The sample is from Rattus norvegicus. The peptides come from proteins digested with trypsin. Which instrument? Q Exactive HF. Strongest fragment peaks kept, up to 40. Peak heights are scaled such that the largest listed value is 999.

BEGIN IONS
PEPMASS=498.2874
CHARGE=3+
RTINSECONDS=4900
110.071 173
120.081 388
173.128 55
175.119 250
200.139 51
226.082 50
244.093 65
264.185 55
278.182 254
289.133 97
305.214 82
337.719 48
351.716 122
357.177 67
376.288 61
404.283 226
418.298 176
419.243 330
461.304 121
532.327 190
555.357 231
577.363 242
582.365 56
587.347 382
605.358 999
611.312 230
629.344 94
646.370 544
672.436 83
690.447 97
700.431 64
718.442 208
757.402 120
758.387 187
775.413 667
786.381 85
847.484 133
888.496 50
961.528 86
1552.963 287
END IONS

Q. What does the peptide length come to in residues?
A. The peptide has 11 residues.

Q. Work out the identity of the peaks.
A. 175.119 (y1 +R), 419.243 (y3 +LM), 532.327 (y4 +L), 646.370 (y5 +N), 775.413 (y6 +E), 888.496 (y7 +I), 404.283 (b1 +[TMTpro]-V), 461.304 (b2 +G), 605.358 (b4 +GS), 718.442 (b5 +I), 847.484 (b6 +E), 961.528 (b7 +N), 289.133 (y2-NH3), 629.344 (y5-NH3), 757.402 (y6-H2O), 758.387 (y6-NH3), 587.347 (b4-H2O), 700.431 (b5-H2O), 376.288 (a1), 577.363 (a4), 690.447 (a5), 226.082 (internal EN-H2O), 244.093 (internal EN), 357.177 (internal IEN), 305.214 (whole tag)

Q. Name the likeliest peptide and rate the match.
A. [TMTpro]-VGGSIENLLMR
Confidence: 0.99